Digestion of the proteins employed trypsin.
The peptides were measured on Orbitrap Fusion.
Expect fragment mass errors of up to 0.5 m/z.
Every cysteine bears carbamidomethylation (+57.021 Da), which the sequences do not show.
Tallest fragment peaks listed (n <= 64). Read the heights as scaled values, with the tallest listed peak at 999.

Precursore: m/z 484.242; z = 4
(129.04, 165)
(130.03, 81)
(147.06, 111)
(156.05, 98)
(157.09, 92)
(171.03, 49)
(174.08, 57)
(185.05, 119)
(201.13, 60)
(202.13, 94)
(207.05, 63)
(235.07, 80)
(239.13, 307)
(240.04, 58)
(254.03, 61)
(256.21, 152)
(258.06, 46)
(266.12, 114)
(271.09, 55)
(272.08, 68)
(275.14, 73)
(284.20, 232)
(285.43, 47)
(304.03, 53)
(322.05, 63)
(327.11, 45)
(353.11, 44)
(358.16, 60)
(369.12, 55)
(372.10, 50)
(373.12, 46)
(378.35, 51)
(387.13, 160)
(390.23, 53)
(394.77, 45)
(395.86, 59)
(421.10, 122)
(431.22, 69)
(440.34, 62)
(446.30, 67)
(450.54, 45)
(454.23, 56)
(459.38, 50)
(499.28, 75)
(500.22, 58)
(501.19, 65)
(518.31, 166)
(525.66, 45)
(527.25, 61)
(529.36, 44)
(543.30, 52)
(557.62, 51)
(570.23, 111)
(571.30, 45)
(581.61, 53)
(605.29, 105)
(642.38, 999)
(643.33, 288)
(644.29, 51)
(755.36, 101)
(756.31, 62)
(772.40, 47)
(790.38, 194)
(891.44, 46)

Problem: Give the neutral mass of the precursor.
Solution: 1932.939 Da, found by subtracting 1.00728 from the m/z and multiplying the difference by 4.

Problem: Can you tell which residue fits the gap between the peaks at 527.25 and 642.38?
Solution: Gap of 115.13 observed, consistent with residue mass 115.03 for aspartate (D).

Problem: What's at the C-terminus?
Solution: Residue: lysine (K).

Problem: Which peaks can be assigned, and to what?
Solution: y1 = 147.06, y2 = 284.20, y3 = 421.10, y4 = 518.31, y5 = 605.29, y7 = 790.38, y8 = 891.44, b2 = 256.21, b4 = 440.34, b5 = 527.25, b6 = 642.38, b7 = 755.36, y2-18 = 266.12, y7-18 = 772.40, b2-17 = 239.13, y1-18 or b2^2 = 129.04, b6 13C = 643.33, b7 13C = 756.31

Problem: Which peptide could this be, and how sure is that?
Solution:
* VRPSSDLSNSTGQSPHHK (99%)

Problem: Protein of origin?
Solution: MAP/microtubule affinity-regulating kinase 3 (Mark3, Q8VHF0), residues 387 to 404.

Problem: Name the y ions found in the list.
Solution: y1, y2, y3, y4, y5, y7 and y8.